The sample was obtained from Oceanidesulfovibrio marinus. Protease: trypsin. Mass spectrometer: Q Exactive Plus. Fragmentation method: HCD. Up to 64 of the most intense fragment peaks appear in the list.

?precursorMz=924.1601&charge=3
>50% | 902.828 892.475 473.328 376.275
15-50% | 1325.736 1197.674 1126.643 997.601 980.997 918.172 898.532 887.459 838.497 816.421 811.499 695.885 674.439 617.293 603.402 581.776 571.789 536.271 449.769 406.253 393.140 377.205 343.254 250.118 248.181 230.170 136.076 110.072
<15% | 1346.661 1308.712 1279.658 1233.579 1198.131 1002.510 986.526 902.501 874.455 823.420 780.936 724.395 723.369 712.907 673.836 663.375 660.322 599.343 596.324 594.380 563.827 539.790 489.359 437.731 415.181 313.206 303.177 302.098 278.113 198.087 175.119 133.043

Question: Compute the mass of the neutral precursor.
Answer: 2769.458 Da, where the mass equals 3 times (m/z − 1.00728).

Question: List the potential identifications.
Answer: [TMT6plex]-M[Oxidation]PADTLQC[Carbamidomethyl]ALVQAEVSHANIK[TMT6plex] (0.99)

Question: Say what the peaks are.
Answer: y1 = 376.28; y2 = 489.36; y3 = 603.40; y4 = 674.44; y5 = 811.50; y5^2 = 406.25; y6 = 898.53; y6^2 = 449.77; y7 = 997.60; y8 = 1126.64; y8^2 = 563.83; y9 = 1197.67; y9^2 = 599.34; y10 = 1325.74; y10^2 = 663.38; y11^2 = 712.91; b1 = 377.21; b4 = 660.32; b6 = 874.46; b7 = 1002.51; b9 = 1233.58; b10 = 1346.66; y10-17 = 1308.71; b4-64 = 596.32; precursor-64^3 = 902.83; imm. H = 110.07; imm. C(cam) = 133.04; tag ion = 230.17